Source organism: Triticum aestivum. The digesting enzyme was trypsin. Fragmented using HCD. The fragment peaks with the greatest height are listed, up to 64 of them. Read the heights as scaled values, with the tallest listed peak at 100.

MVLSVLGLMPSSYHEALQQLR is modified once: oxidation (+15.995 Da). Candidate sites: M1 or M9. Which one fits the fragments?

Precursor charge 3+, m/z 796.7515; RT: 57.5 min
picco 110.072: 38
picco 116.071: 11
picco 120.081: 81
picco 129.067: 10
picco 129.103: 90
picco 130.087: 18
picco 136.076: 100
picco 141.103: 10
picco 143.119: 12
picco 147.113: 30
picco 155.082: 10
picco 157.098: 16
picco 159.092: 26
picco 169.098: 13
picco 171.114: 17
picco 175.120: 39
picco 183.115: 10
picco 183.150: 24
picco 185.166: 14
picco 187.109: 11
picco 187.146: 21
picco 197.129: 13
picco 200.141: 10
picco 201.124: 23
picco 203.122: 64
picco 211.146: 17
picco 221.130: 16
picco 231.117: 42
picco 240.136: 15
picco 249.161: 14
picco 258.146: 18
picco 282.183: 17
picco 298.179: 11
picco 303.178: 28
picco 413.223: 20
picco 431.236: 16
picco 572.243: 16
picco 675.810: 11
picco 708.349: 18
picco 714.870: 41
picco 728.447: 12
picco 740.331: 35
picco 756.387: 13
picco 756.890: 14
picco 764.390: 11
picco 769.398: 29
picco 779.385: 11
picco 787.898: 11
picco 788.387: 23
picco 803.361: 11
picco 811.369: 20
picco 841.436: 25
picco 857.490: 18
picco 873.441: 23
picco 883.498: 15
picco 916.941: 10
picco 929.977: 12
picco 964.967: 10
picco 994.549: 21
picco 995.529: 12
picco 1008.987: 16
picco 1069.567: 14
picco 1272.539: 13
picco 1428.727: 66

Compatible with b2 at 231.117, y13 2+ at 788.387 and y15 2+ at 873.441: M9. Not compatible: M1. The location is M9: MVLSVLGLM(+15.99)PSSYHEALQQLR.

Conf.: very strong
Ions assigned: imm. Y = 136.076, y12 = 1428.727, a2 = 203.122, b2 = 231.117, y12 2+ = 714.870, y1 = 175.120, imm. H = 110.072, y15-CH4SO 2+ = 841.436, y15 2+ = 873.441, y13 2+ = 788.387, y8 = 994.549, b4-H2O = 413.223, y7 = 857.490, b4 = 431.236, y13-CH4SO 2+ isotope = 756.890, y13-CH4SO 2+ = 756.387, y6 = 728.447, y16 2+ = 929.977, y13-H2O 2+ = 779.385